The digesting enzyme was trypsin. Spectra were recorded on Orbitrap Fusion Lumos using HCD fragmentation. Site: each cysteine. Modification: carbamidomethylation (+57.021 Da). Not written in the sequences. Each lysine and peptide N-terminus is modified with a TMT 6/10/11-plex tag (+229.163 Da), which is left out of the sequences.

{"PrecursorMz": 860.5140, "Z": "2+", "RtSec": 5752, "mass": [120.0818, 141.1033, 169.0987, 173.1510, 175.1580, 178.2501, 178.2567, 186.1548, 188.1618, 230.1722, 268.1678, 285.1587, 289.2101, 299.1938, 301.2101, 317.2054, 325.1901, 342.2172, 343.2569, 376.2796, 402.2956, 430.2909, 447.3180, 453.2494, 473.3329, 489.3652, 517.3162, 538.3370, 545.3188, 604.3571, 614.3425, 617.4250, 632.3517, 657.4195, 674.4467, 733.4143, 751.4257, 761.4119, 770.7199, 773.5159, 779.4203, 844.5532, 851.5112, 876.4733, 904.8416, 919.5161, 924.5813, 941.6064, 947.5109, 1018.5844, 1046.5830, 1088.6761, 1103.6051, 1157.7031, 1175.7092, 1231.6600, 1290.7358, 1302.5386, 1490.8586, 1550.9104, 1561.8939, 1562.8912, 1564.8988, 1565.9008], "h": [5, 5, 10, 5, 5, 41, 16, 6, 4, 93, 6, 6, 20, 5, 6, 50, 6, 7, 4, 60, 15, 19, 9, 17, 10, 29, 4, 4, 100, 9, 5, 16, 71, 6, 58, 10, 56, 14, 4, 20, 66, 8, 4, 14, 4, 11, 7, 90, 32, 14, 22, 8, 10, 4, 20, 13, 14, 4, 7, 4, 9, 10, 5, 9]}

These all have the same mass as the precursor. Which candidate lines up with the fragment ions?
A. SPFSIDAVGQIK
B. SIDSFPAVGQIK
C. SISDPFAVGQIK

Option: B; peptide: SIDSFPAVGQIK. b and y ions matched to peaks: 12 for A, 20 for B and 17 for C.

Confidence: 0.99
Peak annotations:
120.0818 imm F
141.1033 int(PA-CO)
169.0987 int(PA)
230.1722 intact tag
268.1678 int(PAV)
285.1587 int(VGQ)
289.2101 a1
317.2054 b1
325.1901 int(PAVG)
376.2796 y1
402.2956 a2
430.2909 b2
453.2494 int(PAVGQ)
489.3652 y2
545.3188 b3
604.3571 a4
614.3425 b4-H2O
617.4250 y3
632.3517 b4
657.4195 y4-NH3
674.4467 y4
751.4257 a5
761.4119 b5-H2O
773.5159 y5
779.4203 b5
844.5532 y6
851.5112 parent-H2O²⁺
876.4733 b6
919.5161 a7
924.5813 y7-NH3
941.6064 y7
947.5109 b7
1018.5844 a8
1046.5830 b8
1088.6761 y8
1103.6051 b9
1157.7031 y9-H2O
1175.7092 y9
1231.6600 b10
1290.7358 y10